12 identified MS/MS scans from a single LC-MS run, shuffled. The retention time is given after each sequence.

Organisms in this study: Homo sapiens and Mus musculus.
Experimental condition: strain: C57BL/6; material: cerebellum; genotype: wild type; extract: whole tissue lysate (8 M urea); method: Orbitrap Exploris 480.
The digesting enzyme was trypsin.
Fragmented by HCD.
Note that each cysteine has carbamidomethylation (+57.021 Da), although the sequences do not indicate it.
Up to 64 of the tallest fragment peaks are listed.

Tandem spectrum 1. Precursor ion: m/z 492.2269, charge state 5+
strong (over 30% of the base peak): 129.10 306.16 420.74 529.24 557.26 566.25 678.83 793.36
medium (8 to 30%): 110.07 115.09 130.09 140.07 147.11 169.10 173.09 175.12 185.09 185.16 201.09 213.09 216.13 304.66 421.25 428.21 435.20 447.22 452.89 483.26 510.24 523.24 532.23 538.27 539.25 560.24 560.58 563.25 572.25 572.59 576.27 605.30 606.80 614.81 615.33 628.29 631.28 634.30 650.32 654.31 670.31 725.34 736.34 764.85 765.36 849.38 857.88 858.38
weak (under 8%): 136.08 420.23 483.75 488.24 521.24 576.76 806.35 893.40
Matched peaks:
110.07,Imm-H
169.10,int(PA)
173.09,int(AE-CO)
175.12,y1
201.09,int(AE)
213.09,b2-H2O
216.13,int(SK)
306.16,y2
428.21,b4-H2O
435.20,y3
452.89,y12³⁺
510.24,y14³⁺
529.24,y15³⁺
538.27,y9²⁺
557.26,b5-H2O
563.25,y4
572.25,y16³⁺
606.80,y10²⁺
628.29,y18³⁺
634.30,y5
650.32,y11²⁺
654.31,b6-H2O
670.31,y12-NH3²⁺
678.83,y12²⁺
725.34,b7-H2O
736.34,y13²⁺
764.85,y14²⁺
793.36,y15²⁺
806.35,y7
849.38,y16-NH3²⁺
857.88,y16²⁺
858.38,y16²⁺ 13C
893.40,y17²⁺
Proposed peptide: ETSKEPAEGGDGSHRLGDAQEMR
Certainty: 99%
Runners-up: none
Recorded at 19.3 min

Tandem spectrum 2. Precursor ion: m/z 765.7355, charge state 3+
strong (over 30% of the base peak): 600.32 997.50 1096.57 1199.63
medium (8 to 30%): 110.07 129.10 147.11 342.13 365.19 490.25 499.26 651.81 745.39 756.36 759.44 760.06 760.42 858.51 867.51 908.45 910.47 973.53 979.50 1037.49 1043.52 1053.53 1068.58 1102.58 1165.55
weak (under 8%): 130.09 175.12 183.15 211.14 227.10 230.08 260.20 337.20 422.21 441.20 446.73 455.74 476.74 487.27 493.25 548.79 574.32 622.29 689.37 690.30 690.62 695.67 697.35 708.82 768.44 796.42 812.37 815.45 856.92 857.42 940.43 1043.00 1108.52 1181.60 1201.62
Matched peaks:
129.10,y1-H2O
130.09,y1-NH3
147.11,y1
183.15,int(PL-CO)
211.14,int(PL)
227.10,int(PE)
230.08,b2
260.20,y2
342.13,int(PED)
441.20,int(VPED)
446.73,b8-H2O²⁺
455.74,b8²⁺
487.27,y9²⁺
490.25,b9-H2O²⁺
499.26,b4
548.79,b10²⁺
574.32,y5
600.32,y11²⁺
759.44,y7
760.06,parent-NH3³⁺
768.44,a7
796.42,b7
858.51,y8
910.47,b8
973.53,y9
979.50,b9-H2O
997.50,b9
1068.58,a10
1096.57,b10
1102.58,y10
1181.60,y11-H2O
1199.63,y11
Proposed peptide: NDIRPLSNSVPEDVGKADQLK
Certainty: 99%
Runners-up: none
Recorded at 39.2 min

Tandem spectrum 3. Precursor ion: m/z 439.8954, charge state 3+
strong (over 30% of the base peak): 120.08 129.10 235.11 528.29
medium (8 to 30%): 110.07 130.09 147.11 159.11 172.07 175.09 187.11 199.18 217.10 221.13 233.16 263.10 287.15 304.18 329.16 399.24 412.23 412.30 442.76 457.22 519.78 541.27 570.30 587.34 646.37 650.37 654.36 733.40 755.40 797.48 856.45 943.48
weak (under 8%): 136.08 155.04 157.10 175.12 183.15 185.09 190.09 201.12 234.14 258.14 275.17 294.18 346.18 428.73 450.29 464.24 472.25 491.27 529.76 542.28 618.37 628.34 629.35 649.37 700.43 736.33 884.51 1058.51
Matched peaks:
110.07,Imm-H
120.08,Imm-F
129.10,y1-H2O
130.09,y1-NH3
147.11,y1
157.10,int(SP-CO)
172.07,int(GN)
185.09,int(SP)
235.11,a2
263.10,b2
294.18,y4²⁺
304.18,int(RF)
399.24,y6²⁺
442.76,y7²⁺
450.29,y3
491.27,y8-NH3²⁺
519.78,y9-NH3²⁺
528.29,y9²⁺
587.34,y4
700.43,y5
797.48,y6
884.51,y7
Proposed peptide: DFGNSPLHRFK
Certainty: 99%
Runners-up: none
Recorded at 28.9 min

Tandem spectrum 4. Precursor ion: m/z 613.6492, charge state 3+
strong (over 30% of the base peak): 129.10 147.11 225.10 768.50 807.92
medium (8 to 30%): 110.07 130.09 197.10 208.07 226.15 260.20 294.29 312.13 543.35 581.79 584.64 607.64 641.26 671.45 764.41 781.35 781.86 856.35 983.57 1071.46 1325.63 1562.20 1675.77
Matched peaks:
110.07,Imm-H
129.10,y1-H2O
130.09,y1-NH3
147.11,y1
197.10,a2
225.10,b2
226.15,int(PK)
260.20,y2
312.13,b3
543.35,y5
607.64,parent-H2O³⁺
641.26,b6
671.45,y6
764.41,y14²⁺
768.50,y7
781.86,b15-NH3²⁺
807.92,y15²⁺
856.35,b8
Proposed peptide: SHSSQNSQQSPKPSVIK
Certainty: 99%
Runners-up: none
Recorded at 14.6 min

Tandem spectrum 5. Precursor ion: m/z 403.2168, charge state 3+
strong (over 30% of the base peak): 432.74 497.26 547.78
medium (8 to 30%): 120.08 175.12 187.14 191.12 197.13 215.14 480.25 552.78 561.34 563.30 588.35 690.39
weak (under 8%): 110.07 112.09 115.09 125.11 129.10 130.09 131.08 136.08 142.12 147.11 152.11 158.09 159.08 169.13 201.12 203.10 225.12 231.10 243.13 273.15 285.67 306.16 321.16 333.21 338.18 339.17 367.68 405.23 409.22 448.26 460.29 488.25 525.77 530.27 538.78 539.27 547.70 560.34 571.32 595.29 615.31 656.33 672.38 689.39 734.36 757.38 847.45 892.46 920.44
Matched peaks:
112.09,Imm-R-NH3
136.08,Imm-Y
158.09,y1-NH3
175.12,y1
187.14,a2
197.13,b2-H2O
203.10,int(TE-CO)
215.14,b2
225.12,int(EL-H2O)
231.10,int(TE)
243.13,int(EL)
321.16,y2-NH3
338.18,y2
367.68,y6-NH3²⁺
409.22,y3
432.74,y7²⁺
480.25,y4
488.25,y8-H2O²⁺
497.26,y8²⁺
538.78,y9-H2O²⁺
539.27,y9-NH3²⁺
547.78,y9²⁺
595.29,y5
734.36,y6-NH3
Proposed peptide: LTELRDAAYR
Certainty: 90%
Runners-up: none
Recorded at 23.7 min

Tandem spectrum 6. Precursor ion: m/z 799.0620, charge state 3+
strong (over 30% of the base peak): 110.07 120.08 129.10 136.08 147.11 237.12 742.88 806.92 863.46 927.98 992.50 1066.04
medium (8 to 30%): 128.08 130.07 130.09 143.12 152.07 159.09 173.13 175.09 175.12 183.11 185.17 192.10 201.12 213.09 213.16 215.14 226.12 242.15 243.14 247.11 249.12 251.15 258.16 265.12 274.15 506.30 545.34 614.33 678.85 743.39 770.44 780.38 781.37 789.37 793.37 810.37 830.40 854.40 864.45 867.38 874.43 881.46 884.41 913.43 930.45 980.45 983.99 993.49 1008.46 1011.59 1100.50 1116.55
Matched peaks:
120.08,Imm-F
136.08,Imm-Y
175.12,y1
185.17,int(LV-CO)
213.16,int(LV)
237.12,a2
242.15,int(IQ)
247.11,b2-H2O
249.12,int(TF)
265.12,b2
506.30,y8²⁺
614.33,y10²⁺
678.85,y11²⁺
742.88,y12²⁺
806.92,y13²⁺
863.46,y14²⁺
927.98,y15²⁺
983.99,y16-NH3²⁺
992.50,y16²⁺
1011.59,y8
1066.04,y17²⁺
1116.55,y18²⁺
Proposed peptide: YTFEEIQQETDIPERELVR
Certainty: 99%
Runners-up: none
Recorded at 59.8 min

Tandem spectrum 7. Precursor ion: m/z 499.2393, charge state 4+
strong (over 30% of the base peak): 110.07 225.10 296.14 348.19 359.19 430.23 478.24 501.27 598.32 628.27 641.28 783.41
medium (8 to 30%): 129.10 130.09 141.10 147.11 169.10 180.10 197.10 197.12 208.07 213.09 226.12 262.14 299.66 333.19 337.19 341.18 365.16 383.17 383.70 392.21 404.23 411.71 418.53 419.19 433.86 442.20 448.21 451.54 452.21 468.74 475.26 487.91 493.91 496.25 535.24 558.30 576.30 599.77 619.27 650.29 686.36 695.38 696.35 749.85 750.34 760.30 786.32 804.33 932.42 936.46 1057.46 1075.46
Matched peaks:
110.07,Imm-H
129.10,y1-H2O
130.09,y1-NH3
141.10,int(PA-CO)
147.11,y1
169.10,int(PA)
180.10,y3²⁺
197.10,a2
213.09,int(PD)
225.10,b2
262.14,y2
296.14,b3
299.66,y6²⁺
337.19,int(PPAA)
341.18,y3-H2O
348.19,y7²⁺
359.19,y3
365.16,b4-H2O
383.17,b4
430.23,y4
433.86,b12³⁺
452.21,int(PAAPD)
478.24,b5-H2O
496.25,b5
501.27,y5
535.24,b10²⁺
598.32,y6
599.77,b11²⁺
641.28,b12-H2O²⁺
650.29,b12²⁺
695.38,y7
749.85,y14²⁺
932.42,b9
Proposed peptide: SHASLPSDHHETPPAAPDK
Certainty: 99%
Runners-up: none
Recorded at 18.6 min

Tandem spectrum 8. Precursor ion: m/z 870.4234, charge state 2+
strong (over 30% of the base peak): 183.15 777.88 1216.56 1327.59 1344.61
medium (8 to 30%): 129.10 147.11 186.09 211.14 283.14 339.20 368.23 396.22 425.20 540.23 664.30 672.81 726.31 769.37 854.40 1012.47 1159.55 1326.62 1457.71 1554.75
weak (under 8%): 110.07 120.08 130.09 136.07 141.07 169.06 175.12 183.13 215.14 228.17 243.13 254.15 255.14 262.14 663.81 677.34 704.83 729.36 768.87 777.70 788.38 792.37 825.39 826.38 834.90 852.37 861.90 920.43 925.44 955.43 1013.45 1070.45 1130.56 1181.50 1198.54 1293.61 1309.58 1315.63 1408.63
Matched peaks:
120.08,Imm-F
129.10,y1-H2O
130.09,y1-NH3
136.07,Imm-Y
147.11,y1
169.06,b2-NH3
183.15,int(PI-CO)
186.09,b2
211.14,int(PI)
255.14,a3
262.14,y2
283.14,b3
339.20,int(PIQ)
368.23,a4
396.22,b4
425.20,y3
540.23,y4
663.81,y11-H2O²⁺
664.30,y11-NH3²⁺
672.81,y11²⁺
726.31,y5
729.36,y12²⁺
768.87,y13-H2O²⁺
769.37,y13-NH3²⁺
777.88,y13²⁺
826.38,y14-NH3²⁺
834.90,y14²⁺
854.40,y6
861.90,parent-NH3²⁺
925.44,y7
1012.47,y8
1159.55,y9
1198.54,y10-H2O
1216.56,y10
1315.63,b12
1326.62,y11-H2O
1327.59,y11-NH3
1344.61,y11
1457.71,y12
1554.75,y13
Proposed peptide: ANPIQGFSAKWDYDK
Certainty: 99%
Runners-up: none
Recorded at 50.0 min

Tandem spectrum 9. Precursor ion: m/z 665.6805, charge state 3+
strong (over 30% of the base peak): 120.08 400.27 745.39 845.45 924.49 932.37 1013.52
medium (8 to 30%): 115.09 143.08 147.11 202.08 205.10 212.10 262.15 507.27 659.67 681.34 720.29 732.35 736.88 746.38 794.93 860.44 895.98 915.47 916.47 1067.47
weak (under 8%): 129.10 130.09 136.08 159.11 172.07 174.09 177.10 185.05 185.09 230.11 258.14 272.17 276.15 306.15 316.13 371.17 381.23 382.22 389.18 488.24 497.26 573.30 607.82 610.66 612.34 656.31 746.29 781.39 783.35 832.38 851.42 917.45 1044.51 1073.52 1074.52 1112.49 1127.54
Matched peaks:
120.08,Imm-F
129.10,y1-H2O
130.09,y1-NH3
147.11,y1
177.10,a2
205.10,b2
258.14,y2-H2O
276.15,y2
306.15,b3
389.18,b4-H2O
659.67,parent-H2O³⁺
736.88,y12-NH3²⁺
745.39,y12²⁺
794.93,y13²⁺
845.45,y14²⁺
851.42,b8
860.44,b15²⁺
895.98,y15²⁺
915.47,y16-H2O²⁺
924.49,y16²⁺
Proposed peptide: FGTTVPFTSRKPREDEK
Certainty: 99%
Runners-up: none
Recorded at 24.2 min

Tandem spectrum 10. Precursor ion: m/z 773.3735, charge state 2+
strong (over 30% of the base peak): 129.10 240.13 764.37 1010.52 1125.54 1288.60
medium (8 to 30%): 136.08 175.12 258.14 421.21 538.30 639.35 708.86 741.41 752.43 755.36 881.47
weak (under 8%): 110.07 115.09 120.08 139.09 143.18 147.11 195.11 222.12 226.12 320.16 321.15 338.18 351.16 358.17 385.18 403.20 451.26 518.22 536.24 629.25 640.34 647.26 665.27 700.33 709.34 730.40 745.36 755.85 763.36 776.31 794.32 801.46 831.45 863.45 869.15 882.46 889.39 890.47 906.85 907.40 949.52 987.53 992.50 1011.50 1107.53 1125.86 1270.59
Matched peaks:
136.08,Imm-Y
175.12,y1
240.13,b2-H2O
258.14,b2
321.15,y2-NH3
338.18,y2
403.20,b3-H2O
421.21,b3
451.26,y3
518.22,b4-H2O
536.24,b4
538.30,y4
639.35,y5
647.26,b5-H2O
665.27,b5
700.33,y11-NH3²⁺
708.86,y11²⁺
752.43,y6
764.37,parent-H2O²⁺
776.31,b6-H2O
794.32,b6
881.47,y7
889.39,b7-H2O
907.40,b7
992.50,y8-H2O
1010.52,y8
1107.53,y9-H2O
1125.54,y9
1270.59,y10-H2O
1288.60,y10
Proposed peptide: EKYDEEITSLYR
Certainty: 99%
Runners-up: none
Recorded at 42.3 min

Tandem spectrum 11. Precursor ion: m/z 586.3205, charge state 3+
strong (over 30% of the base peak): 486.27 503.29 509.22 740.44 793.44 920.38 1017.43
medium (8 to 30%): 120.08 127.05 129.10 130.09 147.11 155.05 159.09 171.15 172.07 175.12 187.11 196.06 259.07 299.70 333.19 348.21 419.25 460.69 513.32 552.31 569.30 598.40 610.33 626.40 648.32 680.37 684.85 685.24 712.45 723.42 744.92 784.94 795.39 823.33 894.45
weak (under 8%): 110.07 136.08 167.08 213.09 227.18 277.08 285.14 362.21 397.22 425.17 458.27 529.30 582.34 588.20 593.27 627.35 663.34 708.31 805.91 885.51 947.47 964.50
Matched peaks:
136.08,Imm-Y
155.05,b2-NH3
172.07,b2
175.12,y1
529.30,y13³⁺
552.31,y4
663.34,y5-NH3
680.37,y5
684.85,b12²⁺
744.92,y12²⁺
784.94,y13-NH3²⁺
793.44,y6
947.47,b9-NH3
964.50,b9
Proposed peptide: GNPPRLQSNIQYITR
Certainty: 99%
Runners-up: none
Apparently also in the isolation window: RKVEINPPDDMEWK, charge 3, m/z 586.29; its peaks: y1 147.11, y2 333.19, b4 513.32, y4 593.27, b5 626.40, y5 708.31, b6 740.44, y6 823.33, y7 920.38, y8 1017.43
Recorded at 36.2 min

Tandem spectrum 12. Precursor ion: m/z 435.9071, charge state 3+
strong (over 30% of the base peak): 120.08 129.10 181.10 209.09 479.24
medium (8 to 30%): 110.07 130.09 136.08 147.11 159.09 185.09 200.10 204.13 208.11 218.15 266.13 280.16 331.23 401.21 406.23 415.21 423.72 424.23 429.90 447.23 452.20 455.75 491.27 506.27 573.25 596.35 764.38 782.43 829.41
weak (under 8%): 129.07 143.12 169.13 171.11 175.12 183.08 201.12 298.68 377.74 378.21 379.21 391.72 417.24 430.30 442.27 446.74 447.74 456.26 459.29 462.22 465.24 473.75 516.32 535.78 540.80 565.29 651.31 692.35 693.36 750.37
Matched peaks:
110.07,Imm-H
143.12,int(VA-CO)
159.09,Imm-W
171.11,int(VA)
200.10,int(AQ)
201.12,y2-NH3
208.11,b2-H2O
209.09,b2-NH3
218.15,y2
266.13,int(HQ)
298.68,y5²⁺
331.23,y3
378.21,b4-H2O
391.72,y6²⁺
415.21,b7-H2O²⁺
429.90,parent-H2O³⁺
442.27,y4-NH3
447.23,y7-NH3²⁺
452.20,int(QWH)
455.75,y7²⁺
459.29,y4
479.24,b8-H2O²⁺
491.27,y8²⁺
506.27,b5-H2O
535.78,b9-H2O²⁺
540.80,y9²⁺
565.29,int(WHQL)
596.35,y5
692.35,b6-H2O
782.43,y6
829.41,b7-H2O
Proposed peptide: QPVAQWHQLKA
Certainty: 99%
Runners-up: none
Recorded at 28.9 min